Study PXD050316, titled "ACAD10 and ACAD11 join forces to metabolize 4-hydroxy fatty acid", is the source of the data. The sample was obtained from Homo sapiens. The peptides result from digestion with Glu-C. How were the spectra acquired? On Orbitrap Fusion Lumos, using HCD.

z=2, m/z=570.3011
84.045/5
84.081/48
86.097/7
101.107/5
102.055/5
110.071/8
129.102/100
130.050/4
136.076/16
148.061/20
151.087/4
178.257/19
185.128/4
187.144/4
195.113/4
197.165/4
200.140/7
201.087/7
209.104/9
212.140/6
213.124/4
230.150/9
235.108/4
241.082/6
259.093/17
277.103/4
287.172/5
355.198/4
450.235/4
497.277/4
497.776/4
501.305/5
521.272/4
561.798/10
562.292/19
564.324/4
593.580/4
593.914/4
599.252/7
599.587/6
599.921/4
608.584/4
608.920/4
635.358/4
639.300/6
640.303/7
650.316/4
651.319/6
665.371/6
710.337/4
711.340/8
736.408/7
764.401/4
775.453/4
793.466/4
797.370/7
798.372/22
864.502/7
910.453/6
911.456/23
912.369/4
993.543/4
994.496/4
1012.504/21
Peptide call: KTISAKYAEE
Confidence: very strong
Elemental formula: C50H82N12O18; Theoretical neutral mass: 1138.5870 Da; Error: +0.6 ppm; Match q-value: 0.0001; Source protein: Myosin-9 (MYH9, P35579); Taxon: Homo sapiens; Precursor neutral mass: 1138.588 Da; Order not fixed by the main ion series: K1-T2, K6-A8
Explained peaks:
E-H2O immonium: 84.045
K-NH3 immonium: 84.081
L/I immonium: 86.097
a1: 101.107
E immonium: 102.055
y1-H2O: 130.050
Y immonium: 136.076
y1: 148.061
b2-H2O: 212.140
b2-NH3: 213.124
b2: 230.150
y2-H2O: 259.093
y2: 277.103
internal SAK: 287.172
internal SAKY: 450.235
b5: 501.305
y5: 639.300
y6: 710.337
y7: 797.370
y8: 910.453